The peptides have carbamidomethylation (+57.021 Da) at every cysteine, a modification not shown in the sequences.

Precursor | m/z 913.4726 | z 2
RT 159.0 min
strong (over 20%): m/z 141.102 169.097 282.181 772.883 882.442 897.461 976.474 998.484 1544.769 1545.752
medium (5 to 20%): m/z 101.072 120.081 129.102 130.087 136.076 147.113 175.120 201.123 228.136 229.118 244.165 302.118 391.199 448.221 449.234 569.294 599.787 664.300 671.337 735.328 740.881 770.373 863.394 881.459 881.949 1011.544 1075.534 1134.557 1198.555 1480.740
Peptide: PALPDGSLVIQASEGPM[Oxidation]K
ID confidence: firm, 99%
Modifications: oxidation on M17 | Chemical formula: C79H132N20O27S | Calculated mass: 1824.9292 Da | Error: +0.8 ppm | Bond coverage: 10 of 17 | Protein match: Apoptosis-stimulating of p53 protein 2 (TP53BP2, Q13625) | Location: 369-386 | Taxon: Homo sapiens | Observed mass: 1824.931 Da | Order not shown by the fragments: P1-A2, P4-L8, S13-E14, P16-M17
Ions assigned: 101.072 is immonium Q, 129.102 is y1-18, 130.087 is y1-17, 141.102 is a2, 147.113 is y1, 169.097 is b2, 201.123 is internal SL, 282.181 is b3, 302.118 is internal GPM[Oxidation], 391.199 is y3, 448.221 is y4, 569.294 is internal PDGSLV, 664.300 is y6, 671.337 is y7-64, 735.328 is y7, 740.881 is y15-64(2+), 772.883 is y15(2+), 863.394 is y8, 976.474 is y9, 1011.544 is y10-64, 1075.534 is y10, 1544.769 is y15

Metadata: Taxonomy: Homo sapiens. Sample details: material: cell line; strain: DOV13. Protein cleavage by trypsin. Fragmentation | HCD.